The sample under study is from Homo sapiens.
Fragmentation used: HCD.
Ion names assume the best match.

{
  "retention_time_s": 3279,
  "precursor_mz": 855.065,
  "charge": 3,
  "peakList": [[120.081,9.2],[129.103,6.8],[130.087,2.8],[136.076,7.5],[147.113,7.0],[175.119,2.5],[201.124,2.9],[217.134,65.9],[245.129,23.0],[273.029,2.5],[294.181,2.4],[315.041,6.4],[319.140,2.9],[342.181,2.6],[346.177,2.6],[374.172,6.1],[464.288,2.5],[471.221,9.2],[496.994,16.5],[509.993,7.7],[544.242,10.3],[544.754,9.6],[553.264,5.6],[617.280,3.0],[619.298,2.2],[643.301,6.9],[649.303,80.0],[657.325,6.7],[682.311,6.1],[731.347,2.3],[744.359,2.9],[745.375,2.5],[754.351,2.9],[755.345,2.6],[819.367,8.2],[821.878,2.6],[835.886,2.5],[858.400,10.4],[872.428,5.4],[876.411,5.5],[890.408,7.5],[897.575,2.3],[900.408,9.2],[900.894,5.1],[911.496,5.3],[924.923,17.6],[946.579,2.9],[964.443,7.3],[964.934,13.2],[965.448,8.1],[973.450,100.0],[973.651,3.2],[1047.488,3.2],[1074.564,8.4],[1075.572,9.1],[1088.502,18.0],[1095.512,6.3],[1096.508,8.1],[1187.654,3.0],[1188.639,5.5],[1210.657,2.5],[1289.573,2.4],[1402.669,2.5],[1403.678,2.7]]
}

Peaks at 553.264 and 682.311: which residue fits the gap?
Delta = 129.047; match: glutamate (E) (residue mass 129.043).

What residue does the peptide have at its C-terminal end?
K (lysine).

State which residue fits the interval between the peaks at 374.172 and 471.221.
Observed 97.049, residue mass 97.053, matched to proline (P).

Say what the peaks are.
120.081 immonium F; 129.103 y1-H2O; 130.087 y1-NH3; 136.076 immonium Y; 147.113 y1; 201.124 int IS; 217.134 int PF-CO; 245.129 int PF; 342.181 int PFP; 346.177 a3; 374.172 b3; 471.221 b4; 544.242 int PPFSD; 544.754 y9 2+; 553.264 y4; 657.325 int PPFSDI; 682.311 y5; 819.367 y6; 876.411 y15 2+; 890.408 y7; 924.923 y16 2+; 964.443 y17-H2O 2+; 964.934 y17-NH3 2+; 973.450 y17 2+; 1088.502 y9; 1095.512 y19 2+; 1289.573 y11; 1402.669 y12; 1403.678 y12 M+1

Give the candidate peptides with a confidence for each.
[-17.0265]-QYVPFPPFSDISNPTAHENYEK
Match confidence: 0.99

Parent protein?
Alpha-S1-casein (CSN1S1, P47710), residues 157 to 178.

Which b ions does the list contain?
b3 and b4.